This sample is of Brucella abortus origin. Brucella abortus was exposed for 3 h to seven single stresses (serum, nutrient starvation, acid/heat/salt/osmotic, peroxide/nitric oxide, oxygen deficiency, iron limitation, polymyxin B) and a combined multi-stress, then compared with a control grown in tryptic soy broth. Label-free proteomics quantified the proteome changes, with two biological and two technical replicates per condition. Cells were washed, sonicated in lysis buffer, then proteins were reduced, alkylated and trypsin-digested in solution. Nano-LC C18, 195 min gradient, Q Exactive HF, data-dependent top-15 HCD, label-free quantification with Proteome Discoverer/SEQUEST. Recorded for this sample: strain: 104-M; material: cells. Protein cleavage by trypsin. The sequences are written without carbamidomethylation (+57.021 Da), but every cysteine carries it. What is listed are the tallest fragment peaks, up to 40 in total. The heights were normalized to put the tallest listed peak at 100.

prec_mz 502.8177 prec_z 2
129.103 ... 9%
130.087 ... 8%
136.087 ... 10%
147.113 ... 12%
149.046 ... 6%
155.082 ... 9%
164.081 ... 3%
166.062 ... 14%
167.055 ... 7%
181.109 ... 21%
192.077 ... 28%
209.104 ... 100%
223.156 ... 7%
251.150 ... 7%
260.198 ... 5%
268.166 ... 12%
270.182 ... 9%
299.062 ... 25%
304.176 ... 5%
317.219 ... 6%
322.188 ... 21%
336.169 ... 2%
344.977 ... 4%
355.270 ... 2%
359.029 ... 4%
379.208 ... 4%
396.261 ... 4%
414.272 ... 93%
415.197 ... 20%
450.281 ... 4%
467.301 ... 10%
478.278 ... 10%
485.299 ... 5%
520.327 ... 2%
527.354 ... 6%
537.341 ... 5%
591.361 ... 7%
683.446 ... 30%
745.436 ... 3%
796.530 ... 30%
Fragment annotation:
ion	m/z
y(1) +K	147.113
y(2) +L	260.198
y(3) +G	317.219
y(4) +P	414.272
y(5) +I	527.354
y(7) +GV	683.446
y(8) +L	796.530
y(9)++ +H	467.301
b(2) +AH	209.104
b(3) +L	322.188
b(4) +G	379.208
b(5) +V	478.278
b(6) +I	591.361
b(8) +PG	745.436
y(1)-H2O	129.103
y(1)-NH3	130.087
y(4)-H2O	396.261
b(3)-H2O	304.176
a(2)	181.109
a(5)	450.281
int(PG)	155.082
int(HL-CO)	223.156
int(HL)	251.150
int(IPG)	268.166
int(LGV)	270.182
Best match: AHLGVIPGLK
Posterior probability: 99%
PTMs: none
Formula: C47H81N13O11
Calculated monoisotopic mass: 1003.6179 Da
Matched intensity: 76%
Cleavages seen: 9 of 9
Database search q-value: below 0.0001
Protein: Phosphate ABC transporter, phosphate-binding protein (BruAb1_2113, Q57AC5)
Protein positions: 292-301
Measured neutral mass: 1003.621 Da
Stretches of unproven order: none